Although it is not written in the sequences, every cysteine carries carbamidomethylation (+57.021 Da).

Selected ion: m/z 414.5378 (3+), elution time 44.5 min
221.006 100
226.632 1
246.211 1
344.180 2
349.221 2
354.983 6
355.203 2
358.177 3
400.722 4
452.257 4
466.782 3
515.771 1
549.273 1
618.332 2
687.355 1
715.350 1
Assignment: LK[Label:2H(4)]LS[Phospho]PS[Phospho]PSSR[Label:13C(6)]
Confidence: probable
Runners-up: -
Mods: a SILAC label on K2, phosphorylation on S4, phosphorylation on S6 and a heavy SILAC label on R10; Elemental formula: C40[13C]6H80[2H]4N14O21P2; Theoretical neutral mass: 1240.5863 Da; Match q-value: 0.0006; Precursor neutral mass: 1240.592 Da; Order not fixed by the main ion series: L1-K2, L3-S6, S8-R10
Fragment annotation: 452.257 [y4], 355.203 [y3], 618.332 [y6-H3PO4], 226.632 [y4++], 515.771 [y9-H3PO4++], 246.211 [b2]

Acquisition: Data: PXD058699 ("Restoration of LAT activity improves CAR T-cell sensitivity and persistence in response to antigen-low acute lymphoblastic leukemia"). Species of origin: Homo sapiens. Cleaved with trypsin. Measured on Q Exactive HF-X (HCD).